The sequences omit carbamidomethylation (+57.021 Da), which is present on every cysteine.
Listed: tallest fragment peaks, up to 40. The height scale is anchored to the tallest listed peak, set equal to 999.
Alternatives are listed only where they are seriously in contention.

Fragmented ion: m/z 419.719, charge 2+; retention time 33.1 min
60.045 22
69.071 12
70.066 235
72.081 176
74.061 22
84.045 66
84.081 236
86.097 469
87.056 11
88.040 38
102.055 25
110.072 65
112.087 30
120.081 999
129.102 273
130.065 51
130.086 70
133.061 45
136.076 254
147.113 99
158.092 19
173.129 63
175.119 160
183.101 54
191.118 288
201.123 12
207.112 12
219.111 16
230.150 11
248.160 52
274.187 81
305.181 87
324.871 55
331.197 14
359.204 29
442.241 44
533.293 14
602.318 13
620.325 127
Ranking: {"AFSDLGTK": "firm, 99%"}
PTMs: none
Bond coverage: 5 of 7
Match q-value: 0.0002
Measured neutral mass: 837.423 Da
Residues whose order the peaks leave open: A1-F2, D4-L5
Annotation: 60.045 (immonium S) | 74.061 (immonium T) | 84.081 (immonium K-17) | 86.097 (immonium L/I) | 88.040 (immonium D) | 120.081 (immonium F) | 129.102 (y1-18) | 130.086 (y1-17) | 147.113 (y1) | 191.118 (a2) | 201.123 (y4-17^2) | 219.111 (b2) | 230.150 (y2-18) | 248.160 (y2) | 305.181 (y3) | 533.293 (y5) | 602.318 (y6-18) | 620.325 (y6)

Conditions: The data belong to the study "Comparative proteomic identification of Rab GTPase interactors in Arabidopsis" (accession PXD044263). This one is from Arabidopsis thaliana. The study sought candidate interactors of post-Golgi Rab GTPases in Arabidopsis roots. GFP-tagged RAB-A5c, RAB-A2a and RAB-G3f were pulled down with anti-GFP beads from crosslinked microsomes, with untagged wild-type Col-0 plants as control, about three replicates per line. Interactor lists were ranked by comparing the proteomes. Conditions of this sample: strain: Col-0; material: roots; treatment: naphthyl acetic acid; dose: 5 µM; time: 3 days after treatment (17 days growth); medium: 0.3x Murashige and Skoog, 1% sucrose, liquid; extract: anti-GFP co-immunoprecipitation of crosslinked microsomes. Protein digestion was performed with trypsin. Instrument used: Q Exactive.